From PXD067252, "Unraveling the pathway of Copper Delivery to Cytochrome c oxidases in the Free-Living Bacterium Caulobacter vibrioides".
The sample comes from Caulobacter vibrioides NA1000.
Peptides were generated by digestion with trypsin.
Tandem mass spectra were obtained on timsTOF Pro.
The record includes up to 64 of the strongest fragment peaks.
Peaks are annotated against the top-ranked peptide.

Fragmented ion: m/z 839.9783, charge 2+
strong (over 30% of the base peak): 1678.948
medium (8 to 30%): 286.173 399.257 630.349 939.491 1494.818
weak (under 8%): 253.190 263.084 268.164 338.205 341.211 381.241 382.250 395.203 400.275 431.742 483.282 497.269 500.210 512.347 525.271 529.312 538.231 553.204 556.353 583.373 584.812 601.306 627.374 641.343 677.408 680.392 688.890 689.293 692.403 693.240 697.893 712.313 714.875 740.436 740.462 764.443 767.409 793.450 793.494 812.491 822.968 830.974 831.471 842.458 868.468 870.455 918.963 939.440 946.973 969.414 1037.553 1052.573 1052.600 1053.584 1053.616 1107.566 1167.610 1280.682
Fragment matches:
b3-H2O	268.16
b3	286.17
b4-H2O	381.24
b4	399.26
b5	512.35
y5	529.31
b6	627.37
y6	630.35
y13-NH3++	688.89
b7	740.46
y7	767.41
b8-H2O	793.49
prec-H2O++	830.97
prec-NH3++	831.47
y8	868.47
y9	939.49
y10	1052.57
y11	1167.61
y12	1280.68
y14	1494.82
Best hit: AITLIDLATHTSGLPR
Assignment confidence: 90%
Other contenders: AITLLDLATHTSGLPR (5%)
Mods: none
Precursor error: +0.4 ppm
Intensity explained: 37%
Backbone bonds with an ion: 10 of 15
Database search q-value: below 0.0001
Protein: Beta-lactamase family protein (CCNA_03603, A0A0H3CDJ1)
Position in protein: 139-154
Organism: Caulobacter vibrioides
Measured neutral mass: 1677.942 Da